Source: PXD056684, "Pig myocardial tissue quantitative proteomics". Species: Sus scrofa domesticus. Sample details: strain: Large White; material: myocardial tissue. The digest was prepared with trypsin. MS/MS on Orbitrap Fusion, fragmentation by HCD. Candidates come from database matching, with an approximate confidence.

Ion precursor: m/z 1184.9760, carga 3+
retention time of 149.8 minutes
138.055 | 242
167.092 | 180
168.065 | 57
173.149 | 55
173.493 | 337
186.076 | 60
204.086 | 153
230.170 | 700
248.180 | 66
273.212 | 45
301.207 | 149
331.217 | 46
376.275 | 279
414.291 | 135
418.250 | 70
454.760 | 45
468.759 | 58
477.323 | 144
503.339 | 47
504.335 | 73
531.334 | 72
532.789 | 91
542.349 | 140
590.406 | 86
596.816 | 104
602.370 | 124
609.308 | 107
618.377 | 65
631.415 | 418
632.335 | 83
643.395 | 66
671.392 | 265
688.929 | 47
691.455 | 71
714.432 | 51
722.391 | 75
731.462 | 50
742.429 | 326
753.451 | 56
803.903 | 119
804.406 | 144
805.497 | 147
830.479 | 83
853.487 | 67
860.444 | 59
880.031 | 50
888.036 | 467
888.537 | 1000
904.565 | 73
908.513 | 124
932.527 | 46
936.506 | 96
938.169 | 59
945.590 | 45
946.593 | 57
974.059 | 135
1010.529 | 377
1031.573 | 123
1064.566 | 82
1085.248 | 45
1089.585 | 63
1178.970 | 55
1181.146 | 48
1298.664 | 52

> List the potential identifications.
1) [+229.1629]-ALQEAH[+57.0215]QQALDDLQAEEDK[+229.1629]VNTLTK[+229.1629] | 90%

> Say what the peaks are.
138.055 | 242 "n/a"
167.092 | 180 "n/a"
168.065 | 57 "n/a"
173.149 | 55 "n/a"
173.493 | 337 "n/a"
186.076 | 60 "n/a"
204.086 | 153 "n/a"
230.170 | 700 "tag ion"
248.180 | 66 "n/a"
273.212 | 45 "a1"
301.207 | 149 "b1"
331.217 | 46 "n/a"
376.275 | 279 "y1"
414.291 | 135 "b2"
418.250 | 70 "n/a"
454.760 | 45 "n/a"
468.759 | 58 "b6++"
477.323 | 144 "y2"
503.339 | 47 "n/a"
504.335 | 73 "n/a"
531.334 | 72 "n/a"
532.789 | 91 "b7++"
542.349 | 140 "b3"
590.406 | 86 "y3"
596.816 | 104 "b8++"
602.370 | 124 "n/a"
609.308 | 107 "n/a"
618.377 | 65 "n/a"
631.415 | 418 "y7++"
632.335 | 83 "b9++"
643.395 | 66 "a4"
671.392 | 265 "b4"
688.929 | 47 "y8++"
691.455 | 71 "y4"
714.432 | 51 "a5"
722.391 | 75 "n/a"
731.462 | 50 "n/a"
742.429 | 326 "b5"
753.451 | 56 "y9++"
803.903 | 119 "b12++"
804.406 | 144 "b12++ isotope"
805.497 | 147 "y5"
830.479 | 83 "n/a"
853.487 | 67 "y11++"
860.444 | 59 "b13++"
880.031 | 50 "n/a"
888.036 | 467 "n/a"
888.537 | 1000 "n/a"
904.565 | 73 "y6"
908.513 | 124 "y12-H2O++"
932.527 | 46 "n/a"
936.506 | 96 "b6"
938.169 | 59 "n/a"
945.590 | 45 "n/a"
946.593 | 57 "n/a"
974.059 | 135 "y13++"
1010.529 | 377 "n/a"
1031.573 | 123 "y14++"
1064.566 | 82 "b7"
1085.248 | 45 "n/a"
1089.585 | 63 "n/a"
1178.970 | 55 "p-H2O+++"
1181.146 | 48 "y17++"
1298.664 | 52 "n/a"

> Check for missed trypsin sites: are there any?
The sequence shows 1: after K19.

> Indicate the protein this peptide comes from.
Myosin-7 (MYH7, P79293), residues 998 to 1022; it is shared, with other genes numbering 22.